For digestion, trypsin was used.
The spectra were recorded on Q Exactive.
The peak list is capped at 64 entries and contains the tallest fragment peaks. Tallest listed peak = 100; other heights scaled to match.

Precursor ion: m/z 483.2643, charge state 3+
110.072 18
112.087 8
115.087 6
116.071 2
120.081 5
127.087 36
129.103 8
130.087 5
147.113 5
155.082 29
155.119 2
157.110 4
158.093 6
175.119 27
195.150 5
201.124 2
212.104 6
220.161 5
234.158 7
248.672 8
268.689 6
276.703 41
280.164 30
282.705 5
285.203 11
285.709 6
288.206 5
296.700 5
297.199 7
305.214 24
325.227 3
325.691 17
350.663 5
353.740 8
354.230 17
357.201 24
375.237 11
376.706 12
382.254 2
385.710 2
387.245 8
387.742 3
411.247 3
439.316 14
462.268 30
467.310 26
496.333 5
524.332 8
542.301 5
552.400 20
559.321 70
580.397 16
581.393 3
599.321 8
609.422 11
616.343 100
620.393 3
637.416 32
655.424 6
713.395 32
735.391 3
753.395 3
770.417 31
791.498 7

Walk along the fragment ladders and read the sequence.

In neutral form, the 3+ precursor at m/z 483.2643 has a mass of 1446.771 Da.

From the C-terminus, the y series, with water plus one proton (19.018) as its origin:
y1 175.119: +156.101 = R
y2 288.206: +113.087 = L/I
y3 375.237: +87.031 = S
y4 462.268: +87.031 = S
y5 559.321: +97.053 = P
y6 616.343: +57.022 = G
y7 713.395: +97.052 = P
y8 770.417: +57.022 = G
Final y -> MH+: 677.36 = a gap of unknown composition

b ions, from the N-terminus, starting at a proton (1.007):
b2 285.203: +284.196 = a gap that may be K + R (this step gives no order)
b? 735.391: +450.188 = a gap of unknown composition

Between the cleavages of b 285.203 and y 770.417, by the precursor mass: 393.17 = a gap of unknown composition

Partial sequence: {284.196}{393.17}GPGPSSLR. L stands for leucine or isoleucine, which have the same mass.

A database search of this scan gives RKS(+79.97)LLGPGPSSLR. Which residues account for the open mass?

The gap of 284.196 is RK, calculated 284.196.
The gap of 393.17 is S(+79.97)LL, calculated 393.166.
The whole peptide comes to 1446.771 Da, against 1446.771 measured.

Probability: 99%
Assignments:
- y_1+ +R, 175.119
- y_2+ +L, 288.206
- y_3+ +S, 375.237
- y_4+ +S, 462.268
- y_5+ +P, 559.321
- y_5++, 280.164
- y_6+ +G, 616.343
- y_7+ +P, 713.395
- y_7++, 357.201
- y_8+ +G, 770.417
- y_8++, 385.710
- b_2+ +RK, 285.203
- b_6+, 735.391
- y_1-H2O+, 157.110
- y_1-NH3+, 158.093
- y_6-NH3+, 599.321
- y_8-NH3+, 753.395
- y_8-H2O++, 376.706
- b_4-H3PO4+, 467.310
- b_4-H3PO4++, 234.158
- b_5-H3PO4+, 580.397
- b_6-H3PO4+, 637.416
- internal GP-CO, 127.087
- internal GP, 155.082
- internal SL, 201.124
- internal GPG, 212.104
- imm. R-NH3, 112.087